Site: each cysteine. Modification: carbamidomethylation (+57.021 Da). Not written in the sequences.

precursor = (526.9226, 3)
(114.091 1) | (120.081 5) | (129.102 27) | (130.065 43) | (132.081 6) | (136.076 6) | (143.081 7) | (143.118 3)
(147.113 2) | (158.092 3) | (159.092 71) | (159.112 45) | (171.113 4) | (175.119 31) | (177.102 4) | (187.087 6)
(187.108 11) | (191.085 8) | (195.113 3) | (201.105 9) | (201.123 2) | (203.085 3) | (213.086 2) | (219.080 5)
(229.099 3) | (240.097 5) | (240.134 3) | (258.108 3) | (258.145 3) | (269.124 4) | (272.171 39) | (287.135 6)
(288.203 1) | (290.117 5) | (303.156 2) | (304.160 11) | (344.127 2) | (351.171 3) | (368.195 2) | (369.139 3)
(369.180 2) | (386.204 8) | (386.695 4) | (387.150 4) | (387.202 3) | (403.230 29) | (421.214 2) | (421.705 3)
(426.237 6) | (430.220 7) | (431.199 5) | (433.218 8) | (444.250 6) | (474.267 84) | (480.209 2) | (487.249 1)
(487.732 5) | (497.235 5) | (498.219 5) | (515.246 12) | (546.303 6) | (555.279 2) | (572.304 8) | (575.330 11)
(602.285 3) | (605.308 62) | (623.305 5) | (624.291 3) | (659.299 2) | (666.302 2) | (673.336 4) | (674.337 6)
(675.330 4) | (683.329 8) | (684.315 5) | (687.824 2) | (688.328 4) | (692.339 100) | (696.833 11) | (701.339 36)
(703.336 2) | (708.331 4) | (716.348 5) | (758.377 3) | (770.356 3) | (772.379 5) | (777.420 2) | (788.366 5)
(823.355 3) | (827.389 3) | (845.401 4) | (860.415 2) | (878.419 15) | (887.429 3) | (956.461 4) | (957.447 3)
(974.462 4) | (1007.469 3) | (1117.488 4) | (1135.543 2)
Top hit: SVKEQEWSMAVER 0.99
Modified residues: none
Formula: C67H107N19O23S
Bond coverage: 9 of 12
Protein match: Inositol polyphosphate 5-phosphatase OCRL (OCRL, Q01968)
Taxon: Homo sapiens
Precursor neutral mass: 1577.746 Da
Order not fixed by the main ion series: S1-V2, K3-Q5
Fragment matches:
175.119 y1
304.160 y2
403.230 y3
474.267 y4
605.308 y5
303.156 y5(2+)
692.339 y6
878.419 y7
1007.469 y8
696.833 y11(2+)
187.108 b2
572.304 b5
701.339 b6
887.429 b7
974.462 b8
487.732 b8(2+)
158.092 y1-17
287.135 y2-17
386.204 y3-17
860.415 y7-18
431.199 y7-17(2+)
687.824 y11-18(2+)
426.237 b4-18
555.279 b5-17
683.329 b6-18
684.315 b6-17
159.112 a2
143.118 internal AV-28
171.113 internal AV
191.085 internal SM-28
203.085 internal MA
219.080 internal SM
240.097 internal EQ-18
240.134 internal KE-18
258.108 internal EQ
258.145 internal KE
290.117 internal SMA
369.139 internal EQE-18
387.150 internal EQE
515.246 internal KEQE
159.092 imm W
688.328 y11-18(2+) iso1

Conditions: The sample comes from Homo sapiens. Fragmented using HCD.